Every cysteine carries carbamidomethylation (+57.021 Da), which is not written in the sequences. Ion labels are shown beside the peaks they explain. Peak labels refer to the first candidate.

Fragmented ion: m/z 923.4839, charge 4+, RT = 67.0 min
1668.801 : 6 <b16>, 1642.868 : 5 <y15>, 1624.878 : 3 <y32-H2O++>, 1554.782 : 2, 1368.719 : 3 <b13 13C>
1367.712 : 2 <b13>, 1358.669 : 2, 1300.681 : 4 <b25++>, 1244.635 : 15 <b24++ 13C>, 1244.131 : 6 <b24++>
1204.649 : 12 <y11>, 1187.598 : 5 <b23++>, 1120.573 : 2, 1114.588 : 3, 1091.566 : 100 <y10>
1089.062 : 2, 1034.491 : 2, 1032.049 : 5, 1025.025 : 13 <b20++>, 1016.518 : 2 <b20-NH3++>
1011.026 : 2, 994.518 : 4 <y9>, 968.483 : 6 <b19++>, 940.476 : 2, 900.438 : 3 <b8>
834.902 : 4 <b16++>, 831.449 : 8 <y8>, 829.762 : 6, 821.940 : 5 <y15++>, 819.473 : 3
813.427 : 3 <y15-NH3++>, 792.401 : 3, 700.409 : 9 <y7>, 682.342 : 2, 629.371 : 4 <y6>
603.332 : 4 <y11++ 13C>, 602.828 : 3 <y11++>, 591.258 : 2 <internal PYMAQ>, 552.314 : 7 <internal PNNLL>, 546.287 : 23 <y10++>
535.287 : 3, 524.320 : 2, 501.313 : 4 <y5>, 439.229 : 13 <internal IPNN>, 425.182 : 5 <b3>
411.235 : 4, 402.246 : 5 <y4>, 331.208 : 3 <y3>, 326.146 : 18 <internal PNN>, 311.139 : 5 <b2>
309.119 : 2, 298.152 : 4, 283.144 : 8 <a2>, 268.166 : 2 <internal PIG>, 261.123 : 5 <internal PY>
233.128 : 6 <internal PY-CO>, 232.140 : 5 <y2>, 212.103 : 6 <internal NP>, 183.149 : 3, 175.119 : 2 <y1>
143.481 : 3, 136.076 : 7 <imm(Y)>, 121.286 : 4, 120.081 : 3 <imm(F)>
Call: YFNPIGAHPSGLIGEDPLGIPNNLLPYMAQVAVGR (99%)
Formula: C169H260N44O47S
Backbone bonds with an ion: 19 of 34
Residues the ladder does not order: Y1-F2, P4-H8, P9-I13, G14-D16, P17-G19, P21-N23

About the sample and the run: The protease here was trypsin. Tandem mass spectra were obtained on Orbitrap Ascend.